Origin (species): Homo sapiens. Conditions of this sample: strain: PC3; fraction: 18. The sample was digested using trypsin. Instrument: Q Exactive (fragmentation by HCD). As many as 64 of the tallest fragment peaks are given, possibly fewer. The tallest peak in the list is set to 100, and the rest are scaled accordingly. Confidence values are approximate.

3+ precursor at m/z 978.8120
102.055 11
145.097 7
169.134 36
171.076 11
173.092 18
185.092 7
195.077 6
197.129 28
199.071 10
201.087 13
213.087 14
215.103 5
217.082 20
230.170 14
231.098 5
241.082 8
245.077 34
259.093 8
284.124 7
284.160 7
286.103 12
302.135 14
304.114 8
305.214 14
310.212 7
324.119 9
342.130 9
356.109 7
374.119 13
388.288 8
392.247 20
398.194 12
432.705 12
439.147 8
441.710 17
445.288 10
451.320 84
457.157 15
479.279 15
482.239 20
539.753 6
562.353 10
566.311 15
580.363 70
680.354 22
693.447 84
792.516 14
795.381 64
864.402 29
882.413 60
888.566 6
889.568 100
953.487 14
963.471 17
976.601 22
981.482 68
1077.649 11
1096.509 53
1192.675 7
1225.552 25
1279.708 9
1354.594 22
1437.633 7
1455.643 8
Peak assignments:
mz,ion
451.320,y1 +K[TMTpro]
580.363,y2 +E
693.447,y3 +L
792.516,y4 +V
889.568,y5 +P
445.288,y5^2
976.601,y6 +S
1077.649,y7 +T
1192.675,y8 +D
1279.708,y9 +S
392.247,b1 +[TMTpro]-S
479.279,b2 +S
566.311,b3 +S
680.354,b4 +N
795.381,b5 +D
882.413,b6 +S
981.482,b7 +V
1096.509,b8 +D
1225.552,b9 +E
1354.594,b10 +E
1455.643,b11 +T
562.353,y2-H2O
864.402,b6-H2O
963.471,b7-H2O
1437.633,b11-H2O
953.487,a7
145.097,int TA-CO
169.134,int PV-CO
173.092,int TA
185.092,int SP
197.129,int PV
199.071,int ES-H2O
201.087,int AE
213.087,int ET-H2O
215.103,int VD
217.082,int ES
231.098,int ET
241.082,int EE-H2O
245.077,int DE
259.093,int EE
284.124,int DSV-H2O
284.160,int SPV
286.103,int SDT-H2O
302.135,int DSV
304.114,int SDT
310.212,int PVL
356.109,int DEE-H2O
374.119,int DEE
102.055,immonium E
305.214,intact tag
Possible peptides:
#1 [TMTpro]-SSSNDSVDEETAESDTSPVLEK[TMTpro] | very strong
Modifications: a TMTpro tag on the N-terminus and a TMTpro tag on K22
Calculated mass: 2933.4122 Da
Matched intensity: 88%
Species: Homo sapiens